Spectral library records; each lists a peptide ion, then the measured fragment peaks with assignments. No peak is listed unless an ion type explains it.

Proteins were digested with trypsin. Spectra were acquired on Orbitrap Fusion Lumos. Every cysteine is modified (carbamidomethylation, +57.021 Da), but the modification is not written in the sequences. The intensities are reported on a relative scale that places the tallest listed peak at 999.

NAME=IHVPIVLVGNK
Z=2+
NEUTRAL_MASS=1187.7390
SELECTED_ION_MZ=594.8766
│ Peak m/z │ RA │ Ion │
│ 110.070 │ 357 │ immonium H │
│ 129.102 │ 425 │ y1-H2O │
│ 130.086 │ 123 │ y1-NH3 │
│ 147.112 │ 232 │ y1 │
│ 251.149 │ 810 │ b2 │
│ 310.213 │ 214 │ int VPI │
│ 350.217 │ 439 │ b3 │
│ 417.247 │ 175 │ y4 │
│ 530.328 │ 238 │ y5 │
│ 839.529 │ 999 │ y8 │
│ 938.592 │ 297 │ y9 │
//
Estimated confidence: confident, 99%